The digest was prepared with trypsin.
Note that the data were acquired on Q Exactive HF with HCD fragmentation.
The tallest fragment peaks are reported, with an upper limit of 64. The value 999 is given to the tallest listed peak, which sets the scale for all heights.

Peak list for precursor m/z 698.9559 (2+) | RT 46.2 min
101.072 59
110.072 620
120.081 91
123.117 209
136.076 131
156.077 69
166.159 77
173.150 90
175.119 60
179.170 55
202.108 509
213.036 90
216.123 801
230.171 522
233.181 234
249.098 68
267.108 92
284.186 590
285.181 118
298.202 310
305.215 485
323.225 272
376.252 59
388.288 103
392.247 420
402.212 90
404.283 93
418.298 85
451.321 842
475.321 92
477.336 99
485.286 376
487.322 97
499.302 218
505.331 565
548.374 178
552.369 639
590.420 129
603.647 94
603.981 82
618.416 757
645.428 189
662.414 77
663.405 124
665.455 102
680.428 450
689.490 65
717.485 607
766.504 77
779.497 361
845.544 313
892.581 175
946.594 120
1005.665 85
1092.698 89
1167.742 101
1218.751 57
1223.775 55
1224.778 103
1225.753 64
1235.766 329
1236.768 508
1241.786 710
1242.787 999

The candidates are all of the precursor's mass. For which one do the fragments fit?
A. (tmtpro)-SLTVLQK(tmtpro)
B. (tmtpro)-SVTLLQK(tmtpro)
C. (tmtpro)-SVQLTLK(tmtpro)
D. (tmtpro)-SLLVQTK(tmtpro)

Best fit: D

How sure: 0.99
Peak annotations: 451.321 y1, 552.369 y2, 680.428 y3, 779.497 y4, 892.581 y5, 1005.665 y6, 392.247 b1, 505.331 b2, 618.416 b3, 717.485 b4, 845.544 b5, 946.594 b6, 662.414 y3-H2O, 663.405 y3-NH3, 487.322 b2-H2O, 477.336 a2, 590.420 a3, 689.490 a4, 101.072 imm. Q, 305.215 intact tag